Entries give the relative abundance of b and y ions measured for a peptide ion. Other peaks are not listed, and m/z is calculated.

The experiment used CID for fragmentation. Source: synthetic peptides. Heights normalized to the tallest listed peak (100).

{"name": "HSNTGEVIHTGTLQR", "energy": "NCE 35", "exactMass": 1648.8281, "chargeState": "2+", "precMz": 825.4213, "m_z": [303.18,339.14,406.72,416.26,440.19,463.26,497.21,517.31,574.33,577.32,605.83,626.25,656.35,674.34,675.38,713.38,725.32,738.37,756.89,812.44,838.41,925.52,975.46,1024.59,1076.51,1133.53,1153.63,1210.65,1311.70,1347.67,1425.74,1475.72,1512.78], "I": [7,2,2,4,6,2,3,6,35,2,4,17,4,2,46,34,36,6,62,100,29,73,28,41,17,4,12,30,33,5,31,8,7], "label": ["y2","b3","y7^2+","y3","b4","y8^2+","b5","y4","y5","y10^2+","y11^2+","b6","y12^2+","b13^2+","y6","y13^2+","b7","b14^2+","y14^2+","y7","b8","y8","b9","y9","b10","b11","y10","y11","y12","b13","y13","b14","y14"]}

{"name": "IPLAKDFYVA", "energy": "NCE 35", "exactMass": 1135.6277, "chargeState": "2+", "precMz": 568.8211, "m_z": [189.12,211.14,324.23,352.19,393.23,395.27,463.75,474.76,499.26,512.28,523.36,524.30,638.39,742.38,785.46,813.41,926.50,948.52,1023.55,1047.59], "I": [5,8,4,1,1,4,3,11,1,100,11,69,6,5,7,10,17,28,7,3], "label": ["y2","b2","b3","y3","b7^2+","b4","y8^2+","b8^2+","y4","y9^2+","b5","b9^2+","b6","y6","b7","y7","y8","b8","y9","b9"]}

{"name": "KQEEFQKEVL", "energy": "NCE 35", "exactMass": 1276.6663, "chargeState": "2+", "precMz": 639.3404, "m_z": [231.17,257.16,360.21,386.20,459.74,488.31,515.25,524.26,573.79,575.29,616.37,662.31,763.43,790.37,892.48,918.47,1021.52,1047.51,1149.58], "I": [2,1,1,3,3,6,14,17,100,4,8,7,5,16,3,11,6,5,8], "label": ["y2","b2","y3","b3","b7^2+","y4","b4","b8^2+","b9^2+","y9^2+","y5","b5","y6","b6","y7","b7","y8","b8","y9"]}

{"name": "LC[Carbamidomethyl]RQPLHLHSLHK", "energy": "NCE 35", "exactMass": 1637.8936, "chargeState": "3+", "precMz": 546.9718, "m_z": [284.17,328.17,367.72,384.71,430.22,436.25,453.24,484.29,492.79,509.78,541.32,558.28,578.31,621.35,655.33,678.37,734.43,746.90,768.42,871.49,905.48,1018.56], "I": [1,2,1,2,2,4,15,3,1,16,100,1,5,8,1,9,10,37,6,3,3,2], "label": ["y2","b5^2+","y6^2+","b6^2+","b3","y7^2+","b7^2+","y4","y8^2+","b8^2+","y9^2+","b4","b9^2+","y5","b5","b11^2+","y6","b12^2+","b6","y7","b7","b8"]}

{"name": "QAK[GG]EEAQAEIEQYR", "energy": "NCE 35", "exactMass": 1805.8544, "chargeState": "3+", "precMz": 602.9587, "m_z": [175.12,200.10,298.15,338.18,354.69,386.19,419.21,442.24,450.21,454.73,466.24,485.73,518.76,550.25,554.28,571.28,595.28,606.80,618.80,671.32,683.32,700.33,708.37,735.35,771.36,804.39,816.88,837.41,839.91,899.42,908.45,970.46,1036.51,1099.50], "I": [3,5,2,32,14,5,6,8,9,25,39,19,21,34,21,5,96,1,2,10,18,5,100,11,8,18,4,63,4,5,53,3,3,2], "label": ["y1","b2","y4^2+","y2","y5^2+","b6^2+","y6^2+","b3","b7^2+","y7^2+","y3","b8^2+","y8^2+","b9^2+","y9^2+","b4","y4","b10^2+","y10^2+","b11^2+","y11^2+","b5","y5","b12^2+","b6","y12^2+","b13^2+","y6","y13^2+","b7","y7","b8","y8","b9"]}

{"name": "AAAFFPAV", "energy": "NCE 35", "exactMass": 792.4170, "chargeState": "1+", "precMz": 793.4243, "m_z": [286.18,361.19,433.24,508.26,580.31,605.31,651.35,676.35], "I": [24,12,21,100,7,11,3,25], "label": ["y3","b4","y4","b5","y5","b6","y6","b7"]}

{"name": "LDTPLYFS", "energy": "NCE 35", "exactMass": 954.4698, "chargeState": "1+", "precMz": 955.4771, "m_z": [416.18,427.22,540.30,626.32,703.37,727.37,842.39,850.43], "I": [3,2,12,75,89,18,1,100], "label": ["y3","b4","b5","y5","b6","y6","y7","b7"]}

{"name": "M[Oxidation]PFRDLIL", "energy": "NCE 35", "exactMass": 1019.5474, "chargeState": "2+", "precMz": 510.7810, "m_z": [245.19,332.15,388.69,392.16,437.26,445.23,548.26,629.40,776.47,873.52,889.46], "I": [8,2,28,4,3,100,2,4,46,2,18], "label": ["y2","b5^2+","b6^2+","b3","y7^2+","b7^2+","b4","y5","y6","y7","b7"]}

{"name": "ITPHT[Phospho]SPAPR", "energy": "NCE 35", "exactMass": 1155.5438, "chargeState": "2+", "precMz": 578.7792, "m_z": [175.12,215.14,272.17,354.66,423.19,440.26,449.25,471.71,522.24,527.29,630.26,708.31,717.30,845.37,885.39,942.42], "I": [2,1,3,1,16,5,2,100,7,20,2,3,4,1,1,7], "label": ["y1","b2","y2","y6^2+","y7^2+","y4","b4","y8^2+","y9^2+","y5","b5","y6","b6","y7","b8","y8"]}

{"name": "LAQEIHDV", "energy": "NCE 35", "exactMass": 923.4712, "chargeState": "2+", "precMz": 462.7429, "m_z": [185.13,370.17,404.20,442.23,483.26,612.30,740.36,811.39], "I": [29,100,14,14,29,43,86,14], "label": ["b2","y3","b7^2+","b4","y4","y5","y6","y7"]}

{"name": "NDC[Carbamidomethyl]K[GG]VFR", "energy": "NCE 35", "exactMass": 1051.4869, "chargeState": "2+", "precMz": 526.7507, "m_z": [175.12,230.08,322.19,366.16,390.11,412.22,421.26,439.69,469.73,632.25,663.39,731.31,823.42,878.38,938.45], "I": [15,12,49,1,12,50,36,5,100,4,16,18,29,21,4], "label": ["y1","b2","y2","b5^2+","b3","y5^2+","y3","b6^2+","y6^2+","b4","y4","b5","y5","b6","y6"]}

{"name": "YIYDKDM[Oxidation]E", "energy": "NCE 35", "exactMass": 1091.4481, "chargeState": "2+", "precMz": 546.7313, "m_z": [277.15,408.66,440.22,473.20,538.22,653.24,798.37,816.31,929.39,945.40], "I": [27,2,3,2,4,8,3,100,1,3], "label": ["b2","y6^2+","b3","b7^2+","y4","y5","b6","y6","y7","b7"]}

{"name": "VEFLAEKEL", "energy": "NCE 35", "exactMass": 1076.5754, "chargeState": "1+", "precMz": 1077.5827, "m_z": [376.19,389.24,489.27,518.28,560.31,589.32,689.35,702.40,817.45,849.47,946.49], "I": [5,7,5,6,10,11,29,5,12,19,100], "label": ["b3","y3","b4","y4","b5","y5","b6","y6","b7","y7","b8"]}

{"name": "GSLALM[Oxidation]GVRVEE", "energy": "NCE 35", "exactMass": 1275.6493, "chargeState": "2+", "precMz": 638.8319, "m_z": [258.14,277.10,329.18,376.17,442.27,451.25,474.74,500.78,510.26,532.27,565.31,566.81,589.30,610.32,631.34,688.36,745.39,835.40,901.49,948.48,1000.56,1019.52,1129.60], "I": [2,6,6,9,6,13,3,19,7,68,100,14,18,10,2,24,41,19,40,11,38,5,11], "label": ["b3","y2","b4","y3","b5","b9^2+","y8^2+","b10^2+","y9^2+","y4","b11^2+","y10^2+","b6","y11^2+","y5","y6","b8","y7","b9","y8","b10","y9","b11"]}